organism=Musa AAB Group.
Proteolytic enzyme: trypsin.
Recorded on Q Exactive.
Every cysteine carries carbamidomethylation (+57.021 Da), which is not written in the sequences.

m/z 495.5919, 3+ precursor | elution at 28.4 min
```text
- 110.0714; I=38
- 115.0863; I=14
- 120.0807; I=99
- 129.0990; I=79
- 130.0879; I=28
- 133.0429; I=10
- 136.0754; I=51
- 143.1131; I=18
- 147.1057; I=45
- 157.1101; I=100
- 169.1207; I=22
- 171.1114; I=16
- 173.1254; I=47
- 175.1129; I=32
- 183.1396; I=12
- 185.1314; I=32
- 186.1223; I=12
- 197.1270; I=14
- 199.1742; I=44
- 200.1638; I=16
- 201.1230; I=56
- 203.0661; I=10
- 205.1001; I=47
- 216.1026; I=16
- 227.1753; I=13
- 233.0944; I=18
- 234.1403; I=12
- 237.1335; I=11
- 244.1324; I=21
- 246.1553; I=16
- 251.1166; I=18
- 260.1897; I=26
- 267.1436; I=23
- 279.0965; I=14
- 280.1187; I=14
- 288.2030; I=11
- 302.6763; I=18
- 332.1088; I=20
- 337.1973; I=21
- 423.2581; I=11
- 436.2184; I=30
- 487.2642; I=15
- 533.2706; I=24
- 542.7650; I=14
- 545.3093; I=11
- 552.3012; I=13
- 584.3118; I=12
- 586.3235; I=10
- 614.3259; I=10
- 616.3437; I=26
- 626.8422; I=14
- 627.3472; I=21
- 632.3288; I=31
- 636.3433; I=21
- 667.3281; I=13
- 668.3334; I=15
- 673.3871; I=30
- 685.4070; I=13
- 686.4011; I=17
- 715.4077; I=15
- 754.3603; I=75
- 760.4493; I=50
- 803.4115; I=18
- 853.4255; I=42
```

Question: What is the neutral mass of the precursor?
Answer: Result 1483.754 Da; calc: (m/z − 1.00728) × 3.

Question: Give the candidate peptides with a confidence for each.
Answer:
* GKSYPVVSDEYLK (0.99)

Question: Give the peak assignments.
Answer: y1-17 130.09; Imm-Y 136.08; b2 186.12; int SDE 332.11; y3 423.26; b4 436.22; b5 533.27; y4 552.30; b6-18 614.33; y5 667.33; y6 754.36; y7 853.43

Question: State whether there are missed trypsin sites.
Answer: It contains 1, located after K2.

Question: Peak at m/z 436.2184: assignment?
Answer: That's b4 at m/z 436.2184, in other words the first 4 residues (GKSY), charge 1+.

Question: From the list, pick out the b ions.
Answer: b2, b4 and b5.

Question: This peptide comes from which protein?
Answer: L-ascorbate peroxidase (GSMUA_39590.1, A0A804JW22, Musa acuminata), residues 2 to 14.